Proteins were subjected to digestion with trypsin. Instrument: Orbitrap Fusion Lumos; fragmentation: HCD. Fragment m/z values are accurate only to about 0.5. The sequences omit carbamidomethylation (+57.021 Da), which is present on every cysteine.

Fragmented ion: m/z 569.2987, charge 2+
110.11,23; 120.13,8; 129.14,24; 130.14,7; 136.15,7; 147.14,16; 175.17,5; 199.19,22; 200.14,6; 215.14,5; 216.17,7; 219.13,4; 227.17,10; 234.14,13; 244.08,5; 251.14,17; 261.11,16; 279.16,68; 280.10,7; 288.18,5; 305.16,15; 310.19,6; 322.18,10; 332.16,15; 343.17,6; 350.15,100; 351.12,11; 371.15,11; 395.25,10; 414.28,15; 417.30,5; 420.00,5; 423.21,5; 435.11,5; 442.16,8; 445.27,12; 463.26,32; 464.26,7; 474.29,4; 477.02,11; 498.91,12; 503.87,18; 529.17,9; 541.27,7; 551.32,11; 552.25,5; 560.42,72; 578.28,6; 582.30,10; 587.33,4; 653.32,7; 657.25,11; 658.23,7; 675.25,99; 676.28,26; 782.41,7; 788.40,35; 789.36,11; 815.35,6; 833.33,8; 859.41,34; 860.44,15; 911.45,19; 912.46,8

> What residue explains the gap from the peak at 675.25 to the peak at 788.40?
The distance between the peaks is 113.15, which fits the residue mass of leucine or isoleucine (L/I), 113.08.

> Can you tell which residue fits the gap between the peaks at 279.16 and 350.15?
Observed 70.99, residue mass 71.04, matched to alanine (A).

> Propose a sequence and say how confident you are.
  [+27.9949]-IHALPTGDASK [0.85]

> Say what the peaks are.
b3 (350.15), y7 (675.25), p-H2O++ (560.42), b2 (279.16), y8 (788.40), y9 (859.41), b4 (463.26), y7 13C (676.28), y1-H2O (129.14), immonium H (110.11), a2 (251.14), b2-H2O (261.11), y1 (147.14), b3-H2O (332.16), y9 13C (860.44), y3 (305.16), y2 (234.14), y10++ (498.91), b4-H2O (445.27), y8 13C (789.36), b3 13C (351.12), a3 (322.18), b8 (833.33), b4 13C (464.26), y2-H2O (216.17), y6 (578.28), b8-H2O (815.35), y3-NH3 (288.18)

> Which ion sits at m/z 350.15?
The signal at m/z 350.15 corresponds to b3, namely the first 3 residues (IHA), charge 1+.

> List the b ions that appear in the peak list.
b2, b3, b4 and b8.

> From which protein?
Filamin-C (FLNC, Q14315), residues 1628 to 1638.

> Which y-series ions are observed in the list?
y1, y2, y3, y6, y7, y8, y9 and y10.